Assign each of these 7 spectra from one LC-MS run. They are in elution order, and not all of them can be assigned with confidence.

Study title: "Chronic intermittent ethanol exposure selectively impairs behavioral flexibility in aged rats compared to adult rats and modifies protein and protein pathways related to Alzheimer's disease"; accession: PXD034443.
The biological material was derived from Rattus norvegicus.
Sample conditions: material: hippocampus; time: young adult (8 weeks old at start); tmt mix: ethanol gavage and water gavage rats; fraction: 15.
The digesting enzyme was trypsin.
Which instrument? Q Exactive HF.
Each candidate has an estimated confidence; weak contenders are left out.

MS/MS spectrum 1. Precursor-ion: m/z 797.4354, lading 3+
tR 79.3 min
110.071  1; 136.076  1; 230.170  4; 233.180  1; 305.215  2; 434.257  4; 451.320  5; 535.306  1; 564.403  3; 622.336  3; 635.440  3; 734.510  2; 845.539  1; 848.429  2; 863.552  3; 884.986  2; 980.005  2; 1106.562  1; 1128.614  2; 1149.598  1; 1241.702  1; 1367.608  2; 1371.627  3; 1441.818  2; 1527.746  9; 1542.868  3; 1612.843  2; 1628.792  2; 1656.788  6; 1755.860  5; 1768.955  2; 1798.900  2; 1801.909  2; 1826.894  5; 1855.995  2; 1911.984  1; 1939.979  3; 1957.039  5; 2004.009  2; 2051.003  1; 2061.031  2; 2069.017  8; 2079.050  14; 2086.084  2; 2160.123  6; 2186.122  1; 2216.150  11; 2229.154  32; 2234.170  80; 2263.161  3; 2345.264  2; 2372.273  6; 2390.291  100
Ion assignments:
ion	m/z
intact tag	305.215
b1	434.257
y1	451.320
b2	535.306
y2	564.403
b3	622.336
y3	635.440
y4	734.510
y5-H2O	845.539
b5	848.429
y5	863.552
y13^2+	884.986
y7	1128.614
b8	1149.598
y8	1241.702
y10	1441.818
b11	1527.746
y11	1542.868
a12	1628.792
b12	1656.788
b13	1755.860
y13	1768.955
a14	1798.900
b14	1826.894
y14	1855.995
a15	1911.984
b15	1939.979
y15	1957.039
prec	2390.291
Peptide call: (+304.21)-ETSPETSLIQDEVALK(+304.21) + a sodium ion in place of a proton (+21.982 Da) (site open) [fairly high]

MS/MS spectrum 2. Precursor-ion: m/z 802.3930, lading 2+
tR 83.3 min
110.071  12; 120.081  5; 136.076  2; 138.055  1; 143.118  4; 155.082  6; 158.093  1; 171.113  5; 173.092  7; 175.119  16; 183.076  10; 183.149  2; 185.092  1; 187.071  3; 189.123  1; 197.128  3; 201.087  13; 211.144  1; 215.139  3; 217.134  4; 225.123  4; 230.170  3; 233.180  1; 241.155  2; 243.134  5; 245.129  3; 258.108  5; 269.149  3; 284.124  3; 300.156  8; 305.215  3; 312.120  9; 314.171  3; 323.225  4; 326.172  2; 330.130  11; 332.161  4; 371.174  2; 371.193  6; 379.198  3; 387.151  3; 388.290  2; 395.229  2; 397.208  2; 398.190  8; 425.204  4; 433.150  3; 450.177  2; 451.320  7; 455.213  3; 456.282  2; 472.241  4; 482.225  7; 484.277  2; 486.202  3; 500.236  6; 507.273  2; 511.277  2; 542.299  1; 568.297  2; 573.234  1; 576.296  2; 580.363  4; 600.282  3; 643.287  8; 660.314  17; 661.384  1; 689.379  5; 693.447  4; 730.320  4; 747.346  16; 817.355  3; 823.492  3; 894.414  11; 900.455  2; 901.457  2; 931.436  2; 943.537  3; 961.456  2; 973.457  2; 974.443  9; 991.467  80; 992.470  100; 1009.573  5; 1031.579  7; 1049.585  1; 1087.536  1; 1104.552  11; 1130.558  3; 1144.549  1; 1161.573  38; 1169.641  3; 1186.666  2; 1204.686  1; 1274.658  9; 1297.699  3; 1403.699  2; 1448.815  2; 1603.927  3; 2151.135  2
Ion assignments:
ion	m/z
imm(F)	120.081
internal-LG-CO	143.118
y1-NH3	158.093
internal-LG	171.113
a2	173.092
y1	175.119
b2-H2O	183.076
internal-LP-CO	183.149
internal-SP	185.092
b2	201.087
internal-LP	211.144
internal-EL-CO	215.139
internal-PF-CO	217.134
internal-EL-H2O	225.123
internal-EL	243.134
internal-PF	245.129
internal-ELG	300.156
b3-H2O	312.120
internal-AEL	314.171
b3	330.130
internal-PFS	332.161
internal-PLC(+57.02)	371.174
internal-AELG	371.193
b4-H2O	425.204
y3-NH3	433.150
y3	450.177
a5	472.241
b5-H2O	482.225
internal-PLC(+57.02)D	486.202
b5	500.236
internal-PFSPL	542.299
y5-NH3	643.287
y5	660.314
y6-NH3	730.320
y6	747.346
y7	894.414
y8-H2O	973.457
y8-NH3	974.443
y8	991.467
y8 13C	992.470
y9	1104.552
y10-NH3	1144.549
y10	1161.573
y11	1274.658
y12	1403.699
Peptide call: EAELGLPFSPLC(+57.02)DR [high]
Modified residues: carbamidomethylation on C12
Elemental formula: C70H110N18O23S
Monoisotopic mass: 1602.7712 Da
Explained intensity: 74%
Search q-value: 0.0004

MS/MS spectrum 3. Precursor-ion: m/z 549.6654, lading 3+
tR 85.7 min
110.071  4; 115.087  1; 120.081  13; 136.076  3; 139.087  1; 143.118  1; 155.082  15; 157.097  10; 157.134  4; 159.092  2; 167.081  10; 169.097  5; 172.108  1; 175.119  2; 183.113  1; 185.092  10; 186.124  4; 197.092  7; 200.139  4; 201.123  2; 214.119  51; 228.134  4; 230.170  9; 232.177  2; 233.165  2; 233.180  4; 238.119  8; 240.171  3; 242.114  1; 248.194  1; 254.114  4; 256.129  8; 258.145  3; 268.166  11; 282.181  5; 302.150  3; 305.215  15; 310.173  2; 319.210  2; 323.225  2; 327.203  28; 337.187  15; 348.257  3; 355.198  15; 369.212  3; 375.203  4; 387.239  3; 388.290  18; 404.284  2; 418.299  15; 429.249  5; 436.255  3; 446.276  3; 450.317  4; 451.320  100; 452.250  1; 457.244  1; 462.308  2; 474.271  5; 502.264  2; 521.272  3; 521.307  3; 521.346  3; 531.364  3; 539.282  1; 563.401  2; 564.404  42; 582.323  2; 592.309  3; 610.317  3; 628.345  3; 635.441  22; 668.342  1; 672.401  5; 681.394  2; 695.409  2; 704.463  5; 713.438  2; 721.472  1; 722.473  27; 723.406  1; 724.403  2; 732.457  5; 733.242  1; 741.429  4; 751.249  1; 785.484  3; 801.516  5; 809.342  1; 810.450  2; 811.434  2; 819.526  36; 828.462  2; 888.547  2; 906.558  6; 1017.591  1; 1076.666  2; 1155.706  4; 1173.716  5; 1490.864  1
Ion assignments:
ion	m/z
imm(F)	120.081
internal-PG	155.082
internal-SP-CO	157.097
internal-SP-H2O	167.081
internal-LS-H2O	183.113
internal-SP	185.092
a2	186.124
b2-NH3	197.092
internal-NL-CO	200.139
internal-LS	201.123
b2	214.119
internal-NL	228.134
internal-PSA-H2O	238.119
internal-PSA	256.129
internal-GLS	258.145
internal-PGL	268.166
internal-FPG	302.150
intact tag	305.215
b3-NH3	310.173
b3	327.203
internal-PGLS	355.198
internal-PSAL	369.212
internal-NLF	375.203
a4	446.276
y1	451.320
internal-PGLSP	452.250
b4-NH3	457.244
b4	474.271
internal-PGLSPS	539.282
y2	564.404
b6	628.345
y3	635.441
y4-H2O	704.463
a7	713.438
y4	722.473
b7-NH3	724.403
b7	741.429
y5-H2O	801.516
b8-H2O	810.450
b8-NH3	811.434
y5	819.526
b8	828.462
y6-H2O	888.547
y6	906.558
y8	1076.666
y9-H2O	1155.706
y9	1173.716
Peptide call: VNLFPGLSPSALK(+304.21) [high]
Modified residues: a TMTpro tag on K13
Elemental formula: C71[13C]7H128N16[15N]2O20
Monoisotopic mass: 1645.9728 Da
Explained intensity: 74%
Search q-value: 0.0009

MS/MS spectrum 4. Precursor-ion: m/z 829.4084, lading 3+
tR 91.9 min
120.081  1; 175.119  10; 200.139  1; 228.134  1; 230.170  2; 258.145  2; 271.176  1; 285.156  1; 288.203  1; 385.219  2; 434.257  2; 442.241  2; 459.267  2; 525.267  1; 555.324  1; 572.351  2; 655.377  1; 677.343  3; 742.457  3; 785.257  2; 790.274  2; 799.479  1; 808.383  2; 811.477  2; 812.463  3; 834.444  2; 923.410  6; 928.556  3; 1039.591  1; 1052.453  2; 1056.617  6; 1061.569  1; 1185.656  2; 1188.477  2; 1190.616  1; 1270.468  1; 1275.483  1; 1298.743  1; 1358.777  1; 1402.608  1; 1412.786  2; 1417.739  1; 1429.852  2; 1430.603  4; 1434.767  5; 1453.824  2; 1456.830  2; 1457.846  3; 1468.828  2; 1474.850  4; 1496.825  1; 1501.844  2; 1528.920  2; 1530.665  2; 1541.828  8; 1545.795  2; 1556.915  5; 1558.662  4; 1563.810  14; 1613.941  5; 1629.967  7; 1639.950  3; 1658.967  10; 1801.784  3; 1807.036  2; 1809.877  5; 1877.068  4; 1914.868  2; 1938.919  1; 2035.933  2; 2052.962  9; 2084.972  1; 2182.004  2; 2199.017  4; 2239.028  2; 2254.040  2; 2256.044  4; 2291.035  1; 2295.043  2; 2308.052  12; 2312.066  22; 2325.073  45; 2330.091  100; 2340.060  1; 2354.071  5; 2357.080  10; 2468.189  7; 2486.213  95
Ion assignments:
ion	m/z
y1	175.119
internal-SGI	258.145
y2-NH3	271.176
internal-IGN	285.156
y2	288.203
y3-NH3	385.219
b1	434.257
y4-NH3	442.241
y4	459.267
y5-NH3	555.324
y5	572.351
b3	677.343
y7	742.457
b4	808.383
y8-H2O	811.477
y8-NH3	812.463
b5	923.410
y9	928.556
y10-NH3	1039.591
y10	1056.617
y11	1185.656
b7	1188.477
y12	1298.743
a9	1402.608
y13	1412.786
b9	1430.603
a10	1530.665
y14-H2O	1545.795
b10	1558.662
y14	1563.810
b13	1801.784
y16	1809.877
b14	1914.868
y17	1938.919
y18-NH3	2035.933
y18	2052.962
b16	2084.972
b17-NH3	2182.004
b17	2199.017
prec	2486.213
Peptide call: (+304.21)-ENEMDENLEQVSGIIGNLR with a sodium ion in place of a proton (+21.982 Da); the site is not settled [fairly high]

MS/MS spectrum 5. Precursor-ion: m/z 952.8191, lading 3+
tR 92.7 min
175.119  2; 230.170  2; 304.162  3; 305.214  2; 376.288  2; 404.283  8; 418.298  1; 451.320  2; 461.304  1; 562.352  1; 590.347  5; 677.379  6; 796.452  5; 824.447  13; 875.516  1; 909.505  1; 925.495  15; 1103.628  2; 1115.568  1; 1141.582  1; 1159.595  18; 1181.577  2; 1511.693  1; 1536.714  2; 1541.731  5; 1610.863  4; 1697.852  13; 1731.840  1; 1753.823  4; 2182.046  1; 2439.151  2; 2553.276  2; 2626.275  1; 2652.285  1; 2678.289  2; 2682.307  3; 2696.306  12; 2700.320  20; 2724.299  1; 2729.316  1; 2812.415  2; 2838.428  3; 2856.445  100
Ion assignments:
ion	m/z
y1	175.119
y2	304.162
intact tag	305.214
b1	418.298
b5	875.516
b7	1103.628
y11-H2O	1141.582
y11	1159.595
b13	1697.852
y17	1753.823
y21	2182.046
y23	2439.151
b22	2553.276
b23	2682.307
prec	2856.445
Peptide call: (+304.21)-IQESLIDLEGSADPTATLTAAEER and a sodium ion in place of a proton (+21.982 Da), position not fixed by the fragments [low]

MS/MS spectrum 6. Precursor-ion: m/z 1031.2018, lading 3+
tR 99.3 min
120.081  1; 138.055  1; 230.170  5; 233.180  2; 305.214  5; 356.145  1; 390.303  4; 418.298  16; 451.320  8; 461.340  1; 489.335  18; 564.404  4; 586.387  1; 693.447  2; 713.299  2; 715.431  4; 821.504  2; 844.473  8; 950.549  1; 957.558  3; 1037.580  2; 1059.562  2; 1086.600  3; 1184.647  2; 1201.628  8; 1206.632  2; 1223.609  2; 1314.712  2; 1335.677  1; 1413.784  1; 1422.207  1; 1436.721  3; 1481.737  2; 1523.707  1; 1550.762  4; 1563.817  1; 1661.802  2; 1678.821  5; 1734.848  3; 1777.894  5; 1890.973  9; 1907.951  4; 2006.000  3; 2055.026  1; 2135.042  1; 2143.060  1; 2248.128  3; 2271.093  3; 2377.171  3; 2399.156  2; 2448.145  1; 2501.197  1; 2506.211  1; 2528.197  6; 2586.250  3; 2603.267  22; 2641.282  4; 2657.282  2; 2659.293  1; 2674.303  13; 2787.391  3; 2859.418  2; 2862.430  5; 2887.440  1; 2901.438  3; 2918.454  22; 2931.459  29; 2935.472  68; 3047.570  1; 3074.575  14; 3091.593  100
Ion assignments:
ion	m/z
imm(F)	120.081
intact tag	305.214
internal-PEE	356.145
a1	390.303
b1	418.298
y1	451.320
a2	461.340
b2	489.335
y2	564.404
b3	586.387
y3	693.447
internal-PEELED	713.299
b4	715.431
y4	821.504
b5	844.473
y5	950.549
b6	957.558
y6	1037.580
b7	1086.600
y7	1184.647
b8	1201.628
b9	1314.712
y8	1335.677
b10	1413.784
y9	1436.721
y10	1550.762
y11-NH3	1661.802
y11	1678.821
y12	1777.894
y13	1890.973
b14	1907.951
y14	2006.000
b15	2055.026
y15	2135.042
y16	2248.128
b17	2271.093
y17	2377.171
b18	2399.156
y18	2506.211
b19	2528.197
y19-NH3	2586.250
y19	2603.267
b20	2641.282
y20-NH3	2657.282
y20	2674.303
prec	3091.593
Peptide call: (+304.21)-LAPEELEDLVQNTEFSEQELK(+304.21) with a sodium ion in place of a proton (+21.982 Da); the site is not settled [fairly high]

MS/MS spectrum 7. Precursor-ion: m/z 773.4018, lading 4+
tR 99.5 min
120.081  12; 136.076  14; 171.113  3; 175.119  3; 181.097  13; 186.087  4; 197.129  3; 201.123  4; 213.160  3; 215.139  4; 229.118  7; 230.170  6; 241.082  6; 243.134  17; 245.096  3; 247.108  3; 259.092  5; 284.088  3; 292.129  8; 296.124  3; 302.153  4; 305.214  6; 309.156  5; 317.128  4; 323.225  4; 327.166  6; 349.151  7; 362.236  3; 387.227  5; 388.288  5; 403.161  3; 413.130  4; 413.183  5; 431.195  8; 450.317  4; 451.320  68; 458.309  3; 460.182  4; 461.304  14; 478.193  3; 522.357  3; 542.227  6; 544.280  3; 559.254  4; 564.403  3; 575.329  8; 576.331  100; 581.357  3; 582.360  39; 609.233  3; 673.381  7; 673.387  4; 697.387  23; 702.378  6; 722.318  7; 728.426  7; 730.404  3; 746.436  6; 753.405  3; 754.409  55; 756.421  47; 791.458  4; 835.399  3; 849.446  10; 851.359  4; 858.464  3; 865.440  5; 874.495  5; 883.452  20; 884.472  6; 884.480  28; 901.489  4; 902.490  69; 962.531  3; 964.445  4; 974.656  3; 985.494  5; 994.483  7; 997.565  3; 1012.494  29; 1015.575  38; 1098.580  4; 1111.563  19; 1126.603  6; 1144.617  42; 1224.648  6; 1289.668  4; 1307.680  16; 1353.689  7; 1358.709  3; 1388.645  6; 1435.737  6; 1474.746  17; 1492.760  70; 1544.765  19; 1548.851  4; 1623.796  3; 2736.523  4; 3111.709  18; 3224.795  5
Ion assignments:
ion	m/z
imm(Y)	136.076
internal-QG	186.087
internal-VE-CO	201.123
internal-IV	213.160
internal-IE-CO	215.139
internal-VE	229.118
internal-EE-H2O	241.082
internal-IE	243.134
internal-EE	259.092
internal-YQ	292.129
internal-GMI	302.153
intact tag	305.214
internal-PTQ-H2O	309.156
internal-QGM	317.128
internal-PTQ	327.166
internal-YQG	349.151
b1	362.236
internal-GMIE	431.195
y1	451.320
b2	461.304
internal-EYQG	478.193
b3	576.331
y2	582.360
b4	673.387
y3	697.387
y4	754.409
b5-H2O	756.421
y5-H2O	865.440
a6	874.495
y5	883.452
b6-H2O	884.480
b6	902.490
y6-H2O	994.483
b7-H2O	997.565
y6	1012.494
b7	1015.575
y7	1111.563
b8-H2O	1126.603
b8	1144.617
y8	1224.648
b9-H2O	1289.668
b9	1307.680
y9	1353.689
b10	1435.737
b11-H2O	1474.746
b11	1492.760
b12	1623.796
Peptide call: (+304.21)-GVDPTQIEYQGMIEIVEEGDMK(+304.21) isolated at M+1 [high]
Modified residues: a TMTpro tag on the N-terminus and a TMTpro tag on K22
Elemental formula: C122[13C]14H219N27[15N]4O45S2
Monoisotopic mass: 3088.5594 Da
Explained intensity: 76%
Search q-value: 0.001